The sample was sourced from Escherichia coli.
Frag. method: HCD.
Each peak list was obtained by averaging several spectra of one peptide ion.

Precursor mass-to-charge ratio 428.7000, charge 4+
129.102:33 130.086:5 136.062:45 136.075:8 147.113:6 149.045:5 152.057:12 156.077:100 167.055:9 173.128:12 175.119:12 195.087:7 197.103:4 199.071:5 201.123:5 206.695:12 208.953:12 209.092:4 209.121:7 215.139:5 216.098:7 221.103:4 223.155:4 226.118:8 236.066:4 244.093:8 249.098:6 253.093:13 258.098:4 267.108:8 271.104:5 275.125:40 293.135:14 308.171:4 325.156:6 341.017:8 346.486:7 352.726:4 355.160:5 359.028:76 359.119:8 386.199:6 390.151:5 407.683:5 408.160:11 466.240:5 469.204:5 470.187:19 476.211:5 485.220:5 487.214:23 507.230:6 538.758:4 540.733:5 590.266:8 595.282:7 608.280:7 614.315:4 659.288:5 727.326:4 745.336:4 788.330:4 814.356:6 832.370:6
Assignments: 156.077 = y1 | 226.118 = b2-17 | 275.125 = y2-18 | 293.135 = y2 | 355.160 = b3-17 | 359.119 = NED internal | 390.151 = y3-18 | 407.683 = y7-18^2 | 408.160 = y3 | 469.204 = b4-18 | 470.187 = b4-17 | 476.211 = y8-18^2 | 485.220 = y8^2 | 487.214 = b4 | 507.230 = y4 | 540.733 = y9-18^2 | 590.266 = y5-18 | 608.280 = y5 | 614.315 = b5 | 727.326 = y6-18 | 745.336 = y6 | 814.356 = y7-18 | 832.370 = y7
Likeliest peptide: KNEDI[Methyl]EHSHTVDHH
Probability correct: 0.99
Molecular formula: C71H106N24O26; Calculated mass: 1710.7710 Da; Intensity explained: 43%; Protein match: Multidrug efflux pump subunit AcrB (acrB, P31224); Position in protein: 1036-1049; Species: Escherichia coli